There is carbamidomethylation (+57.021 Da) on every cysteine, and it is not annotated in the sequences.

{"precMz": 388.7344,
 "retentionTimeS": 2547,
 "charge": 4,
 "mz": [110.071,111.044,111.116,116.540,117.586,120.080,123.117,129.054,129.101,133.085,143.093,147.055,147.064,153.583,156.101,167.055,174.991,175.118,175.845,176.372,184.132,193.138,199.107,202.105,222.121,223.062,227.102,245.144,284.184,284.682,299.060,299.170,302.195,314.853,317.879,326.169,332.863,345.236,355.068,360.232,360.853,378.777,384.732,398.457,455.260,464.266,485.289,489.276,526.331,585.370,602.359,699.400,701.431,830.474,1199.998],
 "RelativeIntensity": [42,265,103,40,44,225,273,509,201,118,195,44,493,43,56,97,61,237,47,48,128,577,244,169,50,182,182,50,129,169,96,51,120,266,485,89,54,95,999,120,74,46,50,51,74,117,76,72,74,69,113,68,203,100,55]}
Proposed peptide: VKLNAVPEVLEGKR, highly likely, 90%
Error: -3.8 ppm | Share of listed intensity explained: 13% | Cleavages seen: 8 of 13 | Protein match: Amidophosphoribosyltransferase (purF, A0A0K2GAX0)
Annotated peaks: 175.118 [y1], 245.144 [y4^2+], 360.232 [y3], 455.260 [y8-H2O^2+], 464.266 [y8^2+], 489.276 [y4], 526.331 [b5], 602.359 [y5], 701.431 [y6], 830.474 [y7]

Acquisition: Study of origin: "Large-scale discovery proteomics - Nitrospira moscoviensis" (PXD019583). Species sampled: Nitrospira moscoviensis. The protein sample was treated with trypsin for digestion. The spectra were recorded on Q Exactive.